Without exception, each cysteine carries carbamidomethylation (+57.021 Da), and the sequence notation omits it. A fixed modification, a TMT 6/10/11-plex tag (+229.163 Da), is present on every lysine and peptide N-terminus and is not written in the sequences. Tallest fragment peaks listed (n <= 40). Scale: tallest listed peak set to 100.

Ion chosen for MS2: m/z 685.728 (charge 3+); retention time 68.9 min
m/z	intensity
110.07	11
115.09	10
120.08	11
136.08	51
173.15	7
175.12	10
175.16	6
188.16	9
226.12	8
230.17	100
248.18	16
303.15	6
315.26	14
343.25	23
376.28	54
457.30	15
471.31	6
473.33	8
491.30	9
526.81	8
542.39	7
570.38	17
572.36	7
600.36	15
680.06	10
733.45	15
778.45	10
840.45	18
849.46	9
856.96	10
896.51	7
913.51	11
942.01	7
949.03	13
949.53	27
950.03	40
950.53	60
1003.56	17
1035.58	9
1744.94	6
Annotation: 376.28 = y1 +K, 491.30 = y2 +D, 778.45 = y5 +SSL, 1003.56 = y7 +PQ, 856.96 = y12++, 343.25 = b1 +L, 457.30 = b2 +N, 570.38 = b3 +L, 733.45 = b4 +Y, 896.51 = b5 +Y, 526.81 = b6++ +R, 840.45 = b12++, 1035.58 = b6-NH3, 315.26 = a1, 542.39 = a3, 680.06 = prec-NH3+++, 226.12 = PQ internal, 136.08 = immonium Y, 230.17 = intact tag
Putative peptide: LNLYYRPQSSLDK (secure, 99%)
Modified residues: only the fixed ones
Molecular formula: C88[13C]8H153N21[15N]2O26
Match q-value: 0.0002
Protein match: Apolipoprotein B (APOB, A0A8I3S4D1)
Protein positions: 3892-3904
Measured neutral mass: 2054.162 Da
Order taken from the database: P7-Q8, S9-L11

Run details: Sample species: Canis lupus. Serum proteomes of dogs were compared across four groups: healthy controls, idiopathic epilepsy with antiepileptic medication, idiopathic epilepsy without medication, and structural epilepsy. Samples were labeled with TMT six-plex and pooled with an internal standard. Recorded for this sample: material: serum. The proteins underwent trypsin digestion. MS/MS acquired on Q Exactive.